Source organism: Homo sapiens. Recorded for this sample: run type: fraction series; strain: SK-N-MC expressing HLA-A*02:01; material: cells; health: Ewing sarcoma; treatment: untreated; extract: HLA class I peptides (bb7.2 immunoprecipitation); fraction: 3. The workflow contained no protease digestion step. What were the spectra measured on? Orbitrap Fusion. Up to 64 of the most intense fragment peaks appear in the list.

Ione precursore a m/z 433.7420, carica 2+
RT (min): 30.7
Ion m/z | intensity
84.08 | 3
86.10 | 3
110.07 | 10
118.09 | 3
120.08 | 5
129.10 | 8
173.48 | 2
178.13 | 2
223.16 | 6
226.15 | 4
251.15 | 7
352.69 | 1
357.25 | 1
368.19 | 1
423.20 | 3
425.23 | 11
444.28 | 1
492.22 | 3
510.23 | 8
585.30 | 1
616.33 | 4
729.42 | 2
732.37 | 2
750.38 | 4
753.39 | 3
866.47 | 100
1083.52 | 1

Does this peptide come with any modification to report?
No, there is none to report.

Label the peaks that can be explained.
357.25 is y3 +PKI, 444.28 is y4 +S, 616.33 is y6 +GD, 729.42 is y7 +L, 251.15 is b2 +HL, 423.20 is b4 +GD, 510.23 is b5 +S, 368.19 is b7^2 +PK, 492.22 is b5-H2O, 223.16 is a2, 425.23 is prec-NH3^2, 866.47 is prec, 84.08 is imm(K-NH3), 86.10 is imm(L/I), 110.07 is imm(H)

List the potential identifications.
HLGDSPKI - confident

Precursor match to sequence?
Using the theoretical m/z of 433.7402, one obtains an error of +4.2 ppm.

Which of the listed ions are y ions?
y3, y4, y6 and y7.

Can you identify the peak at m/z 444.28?
m/z 444.28 is y4: the last 4 residues (SPKI), charge 1+.

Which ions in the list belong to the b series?
b2, b4, b5 and b7.